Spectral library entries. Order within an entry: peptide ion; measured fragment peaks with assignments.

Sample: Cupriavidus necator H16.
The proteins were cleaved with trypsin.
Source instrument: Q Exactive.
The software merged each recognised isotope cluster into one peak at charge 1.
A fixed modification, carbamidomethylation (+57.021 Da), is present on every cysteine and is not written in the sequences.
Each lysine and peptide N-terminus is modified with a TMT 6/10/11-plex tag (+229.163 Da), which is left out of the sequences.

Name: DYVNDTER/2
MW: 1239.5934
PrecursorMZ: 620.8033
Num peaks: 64
102.056 57 Imm-E
110.072 32
112.088 63 Imm-R-17
115.087 24
116.071 53
117.999 23
120.081 34
136.009 103
136.076 73 Imm-Y
138.056 56
143.118 23
154.019 69
155.082 38
158.093 72 y1-17
173.150 68
175.120 411 y1
186.154 41
193.098 24
203.104 31
204.088 29
226.120 40
229.996 169
230.078 25
230.171 421 tag ion
231.099 35
244.130 47
248.006 163
248.182 47
269.125 41
273.213 73
287.136 36 y2-17
301.152 24
301.208 46
304.164 35 y2
331.219 32
345.198 228 b1
353.143 32
361.266 373
376.278 80
402.729 26
405.210 327 y3
418.252 24
424.912 43
480.266 62 a2
507.262 31
508.262 158 b2
579.335 24 a3
607.330 130 b3
617.251 24 y5-17
718.388 29
721.373 97 b4
836.399 333 b5
896.411 172 y7
937.444 25 b6
1011.436 47
1012.592 25
1066.484 45 b7
1068.449 27
1086.481 417
1141.771 56
1196.573 35
1223.583 63
1239.676 114
1240.601 999 parent
Match confidence: 99%

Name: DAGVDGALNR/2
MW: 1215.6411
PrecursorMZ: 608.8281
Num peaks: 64
101.072 33
102.056 50
110.072 54
112.088 69 Imm-R-17
115.087 33
116.071 31
136.076 37
141.103 27
143.119 65
147.113 59
157.098 29
158.093 71 y1-17
167.056 42
167.093 55
171.077 50
173.151 52
175.120 320 y1
183.114 25
186.125 33
186.154 33
225.044 57
229.120 36
230.171 282 tag ion
239.096 79
247.198 25
248.182 25
255.110 46
272.137 56 y2-17
273.214 65
299.062 46
333.179 25
345.199 140 b1
368.194 26
376.277 88
395.251 23
414.293 27
416.237 38 b2
418.251 89
447.315 25
473.257 61 b3
485.330 25
513.279 27 y5-17
530.306 385 y5
544.330 24 a4
556.366 27
572.327 56 b4
598.267 41
600.324 32 parent-17^2+
685.410 66
687.352 198 b5
744.372 116 b6
756.446 29
801.423 30 y8
814.340 81
815.411 177 b7
872.459 148 y9
928.492 32 b8
988.387 29
1042.543 32 b9
1044.512 45
1062.532 284
1103.413 54
1216.651 999 parent
1572.827 78
Match confidence: 99%

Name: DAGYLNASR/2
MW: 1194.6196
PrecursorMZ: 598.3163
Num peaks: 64
101.072 62
102.056 54
110.072 39
112.088 84 Imm-R-17
115.087 53
116.071 48
120.081 39
133.061 38
136.076 141 Imm-Y
156.124 43
158.093 171 y1-17
173.150 124
175.120 413 y1
176.160 47
186.154 105
188.160 59
230.171 919 tag ion
245.125 45 y2-17
273.213 127
288.204 74
301.208 163
304.163 85
320.092 38
345.198 193 b1
348.087 70
376.277 295
388.241 48 a2
414.293 174
416.235 74 b2
473.257 103 b3
475.345 59
527.376 64
574.414 88
579.772 54
588.839 43
601.389 39
604.260 132
608.325 74 a4
622.271 72
636.319 253 b4
642.403 94
649.277 154
703.329 42
749.404 118 b5
757.430 101
777.362 74
804.573 95
818.458 40
851.437 224 y8
863.431 98
1023.524 179
1037.538 41
1040.495 341
1042.489 82
1092.614 155
1144.670 68
1156.539 115
1177.653 321
1193.680 122
1195.616 999
1461.756 61
1617.900 67
1619.877 70
1636.891 82
Match confidence: 99%

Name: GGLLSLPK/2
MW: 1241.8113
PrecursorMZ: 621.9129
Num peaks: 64
101.072 65
102.056 84
104.054 39
110.072 120
112.088 48
120.082 312
133.087 61
136.076 134
141.103 39
143.119 76
144.077 40
158.093 52
159.092 115
173.150 119
175.120 237
183.150 62
186.154 90
201.124 58
211.145 44
215.140 42
230.171 999 tag ion
247.198 39
287.194 75 b1
313.245 40
315.261 69
318.211 115
329.239 40
343.256 99
344.214 103 b2
345.199 38
376.277 353 y1
386.264 70
429.304 110 a3
444.305 48
447.313 47
457.300 273 b3
458.281 114
473.330 766 y2
475.347 40
489.362 74
501.326 38
542.391 40 a4
549.325 39
555.336 95
570.384 240 b4
586.415 98 y3
612.426 61
629.421 54 a5
639.405 74 b5-18
657.415 381 b5
659.466 49
668.421 95
673.446 148 y4
742.504 118 a6
752.489 86 b6-18
770.500 269 b6
772.442 53
786.458 37
786.532 80 y5
796.475 72
857.497 48
1086.639 76
1088.706 476
1709.079 41
Match confidence: 99%

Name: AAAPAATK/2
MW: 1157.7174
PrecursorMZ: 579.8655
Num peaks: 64
110.072 30
112.088 22
115.087 24
120.082 30
136.009 23
136.076 45
141.103 25
143.082 20
143.118 69
157.098 24
167.056 46
169.098 27
169.134 26
173.150 28
175.120 55
175.157 20
176.160 46
183.088 20
186.154 23
188.160 48
197.129 27
229.995 20
230.171 502 tag ion
242.187 21
244.131 29 AAT internal
273.213 95 a1
291.978 118
299.061 42
301.208 187 b1
309.988 98
344.251 60 a2
372.246 289 b2
376.277 180 y1
385.964 203
393.236 23
403.975 155
418.995 31
443.283 258 b3
477.325 71 y2
479.952 21
505.319 36
548.362 72 y3
559.324 49
561.917 51
576.356 51
611.371 30 b5
619.400 35 y4
682.409 27 b6
715.450 29
716.451 331 y5
772.480 68
787.489 96 y6
829.566 70
857.397 22
858.526 75 y7
883.508 19
929.566 47
999.558 28
1000.597 397
1003.508 49
1043.595 21
1094.613 108
1158.635 122
1158.728 999 parent
Match confidence: 99%